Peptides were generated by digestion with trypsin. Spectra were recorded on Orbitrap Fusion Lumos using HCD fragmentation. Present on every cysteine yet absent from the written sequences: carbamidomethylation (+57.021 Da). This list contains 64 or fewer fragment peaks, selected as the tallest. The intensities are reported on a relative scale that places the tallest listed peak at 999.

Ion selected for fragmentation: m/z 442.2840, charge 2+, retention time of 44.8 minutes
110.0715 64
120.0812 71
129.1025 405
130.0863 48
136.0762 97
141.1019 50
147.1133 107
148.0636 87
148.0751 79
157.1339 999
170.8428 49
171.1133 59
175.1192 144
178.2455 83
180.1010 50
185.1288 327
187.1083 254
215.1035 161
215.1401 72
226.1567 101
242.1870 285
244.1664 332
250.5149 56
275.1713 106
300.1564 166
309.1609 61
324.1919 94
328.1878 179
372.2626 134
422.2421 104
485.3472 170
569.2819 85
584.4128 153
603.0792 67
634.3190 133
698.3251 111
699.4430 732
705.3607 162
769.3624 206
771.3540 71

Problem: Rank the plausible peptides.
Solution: AIDVLKPK
Confidence: very strong, 99%

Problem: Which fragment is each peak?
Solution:
| m/z | ion |
|---|---|
| 129.1025 | y1-H2O |
| 130.0863 | y1-NH3 |
| 147.1133 | y1 |
| 157.1339 | a2 |
| 185.1288 | b2 |
| 187.1083 | int DV-CO |
| 215.1035 | int DV |
| 226.1567 | y2-H2O |
| 242.1870 | int LK |
| 244.1664 | y2 |
| 300.1564 | b3 |
| 328.1878 | int IDV |
| 372.2626 | y3 |
| 485.3472 | y4 |
| 584.4128 | y5 |
| 699.4430 | y6 |

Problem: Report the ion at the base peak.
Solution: The peak at m/z 157.1339 comes from a2, that is, the first 2 residues (AI), charge 1+, minus CO.

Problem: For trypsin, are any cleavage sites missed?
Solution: Zero.